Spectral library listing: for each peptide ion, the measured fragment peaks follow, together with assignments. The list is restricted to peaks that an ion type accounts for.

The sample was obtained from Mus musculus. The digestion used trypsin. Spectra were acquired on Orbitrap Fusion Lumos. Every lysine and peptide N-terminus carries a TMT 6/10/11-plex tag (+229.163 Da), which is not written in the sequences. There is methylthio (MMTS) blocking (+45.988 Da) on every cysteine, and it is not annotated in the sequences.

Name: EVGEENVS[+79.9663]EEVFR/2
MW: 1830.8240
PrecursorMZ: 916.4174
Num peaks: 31
120.080 3 imm F
175.118 6 y1
230.170 9 tag ion
305.160 3 y2-NH3
322.187 2 y2
331.217 5 a1
359.212 13 b1
421.255 4 y3
430.286 3 a2
458.280 5 b2
515.302 3 b3
550.297 4 y4
616.348 2 a4
644.344 5 b4
679.340 3 y5
745.392 2 a5
748.362 2 y6-H3PO4
773.386 5 b5
847.428 3 y7-H3PO4
867.429 100 precursor-H3PO4(2+)
887.429 6 b6
961.471 4 y8-H3PO4
986.498 1 b7
1055.519 2 b8-H3PO4
1090.513 4 y9-H3PO4
1184.562 2 b9-H3PO4
1219.555 1 y10-H3PO4
1276.577 9 y11-H3PO4
1313.603 5 b10-H3PO4
1375.645 9 y12-H3PO4
1412.672 1 b11-H3PO4
Chance of being right: 0.99

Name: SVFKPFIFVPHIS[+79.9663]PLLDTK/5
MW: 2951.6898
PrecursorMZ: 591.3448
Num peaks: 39
110.071 5 imm H
120.081 23 imm F
189.087 4 int(DT-CO)
201.123 3 int(LD-CO)
207.124 13 int(PH-CO)
217.082 3 int(DT)
217.133 5 int(PF-CO)
229.118 6 int(LD)
230.170 25 tag ion
235.119 19 int(PH)
239.165 8 y2(2+)
245.128 3 int(PF)
287.673 9 y3-H2O(2+)
317.202 3 b1
344.215 6 y4-H2O(2+)
348.203 3 int(PHI)
376.275 62 y1
416.270 8 b2
460.300 3 y2-NH3
460.802 72 b4(2+)
477.323 67 y2
563.338 4 b3
574.340 38 y3-H2O
582.862 54 b6(2+)
586.688 13 b11(3+)
587.023 19 b11(3+) iso1
639.405 62 b7(2+)
666.398 3 y10-H3PO4(2+)
687.424 7 y4-H2O
705.434 16 y4
712.939 91 b8(2+)
750.093 4 b15(3+)
762.473 100 b9(2+)
879.528 15 b11(2+)
915.571 3 y6
920.596 4 b4
970.582 3 b13-H3PO4(2+)
984.591 3 y7-H3PO4
1523.940 4 b9
Chance of being right: 0.99

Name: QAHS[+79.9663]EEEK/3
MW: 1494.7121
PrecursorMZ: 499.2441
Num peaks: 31
102.055 1 imm E
110.071 14 imm H
209.103 1 int(AH)
230.170 13 tag ion
283.666 11 b3(2+)
318.177 16 b4-H3PO4(2+)
330.234 1 a1
358.229 10 b1
367.165 5 b4(2+)
376.275 15 y1
382.698 16 b5-H3PO4(2+)
401.270 4 a2
429.265 22 b2
431.686 1 b5(2+)
447.219 11 b6-H3PO4(2+)
466.585 100 precursor-H3PO4(3+)
485.245 7 y6-H3PO4(2+)
487.307 3 y2-H2O
493.240 2 precursor-H2O(3+)
505.318 19 y2
511.740 6 b7-H3PO4(2+)
520.766 2 y7-H3PO4(2+)
538.329 4 a3
566.324 6 b3
616.350 6 y3-H2O
634.360 17 y3
745.393 3 y4-H2O
763.403 5 y4
764.395 1 b5-H3PO4
832.424 11 y5-H3PO4
893.429 1 b6-H3PO4
Chance of being right: 0.99